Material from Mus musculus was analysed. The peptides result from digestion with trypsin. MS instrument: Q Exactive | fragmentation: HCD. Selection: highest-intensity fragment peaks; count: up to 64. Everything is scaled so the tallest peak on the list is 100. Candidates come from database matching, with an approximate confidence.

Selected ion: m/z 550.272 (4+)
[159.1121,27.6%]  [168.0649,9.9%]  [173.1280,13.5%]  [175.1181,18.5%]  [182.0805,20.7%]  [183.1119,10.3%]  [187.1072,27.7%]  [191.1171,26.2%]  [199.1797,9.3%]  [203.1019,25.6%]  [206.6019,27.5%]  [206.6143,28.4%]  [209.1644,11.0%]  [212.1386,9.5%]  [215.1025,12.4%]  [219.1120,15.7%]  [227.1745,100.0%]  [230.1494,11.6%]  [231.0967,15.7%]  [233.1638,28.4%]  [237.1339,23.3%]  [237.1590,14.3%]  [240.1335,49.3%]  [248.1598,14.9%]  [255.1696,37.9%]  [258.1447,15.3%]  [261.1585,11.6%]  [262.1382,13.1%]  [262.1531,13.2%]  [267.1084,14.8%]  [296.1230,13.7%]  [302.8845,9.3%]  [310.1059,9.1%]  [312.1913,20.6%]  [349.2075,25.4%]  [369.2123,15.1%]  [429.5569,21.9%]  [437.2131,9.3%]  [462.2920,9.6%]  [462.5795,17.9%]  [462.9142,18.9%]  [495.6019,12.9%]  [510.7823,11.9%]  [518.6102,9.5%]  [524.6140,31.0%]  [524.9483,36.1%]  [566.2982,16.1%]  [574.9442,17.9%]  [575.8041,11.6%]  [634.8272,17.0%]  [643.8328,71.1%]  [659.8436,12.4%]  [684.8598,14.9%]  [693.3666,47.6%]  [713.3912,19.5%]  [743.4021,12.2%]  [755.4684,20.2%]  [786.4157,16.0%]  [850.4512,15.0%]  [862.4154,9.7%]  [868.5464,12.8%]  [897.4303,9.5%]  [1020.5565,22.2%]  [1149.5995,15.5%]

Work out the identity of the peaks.
a3: 230.15
b3-18: 240.13
y2: 248.16
b3: 258.14
y3: 349.21
y11^3: 429.56
HEGL internal: 437.21
y4: 462.29
y12^3: 462.58
y12^3 iso1: 462.91
y13^3: 495.60
y9^2: 510.78
y14^3: 524.61
y14^3 iso1: 524.95
y10-18^2: 566.30
y15^3: 574.94
y11-18^2: 634.83
y11^2: 643.83
y12-17^2: 684.86
y12^2: 693.37
y6: 713.39
y14^2: 786.42
y7: 850.45
y16^2: 897.43
y9: 1020.56
y10: 1149.60

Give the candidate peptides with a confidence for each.
GSLFAC[Trioxidation]SVVHEGLHNHLTTK 85%

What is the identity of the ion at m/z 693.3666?
m/z 693.3666 = y12^2; the last 12 residues (VHEGLHNHLTTK), charge 2+.

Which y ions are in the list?
y2, y3, y4, y6, y7, y9, y10, y11, y12, y13, y14, y15 and y16.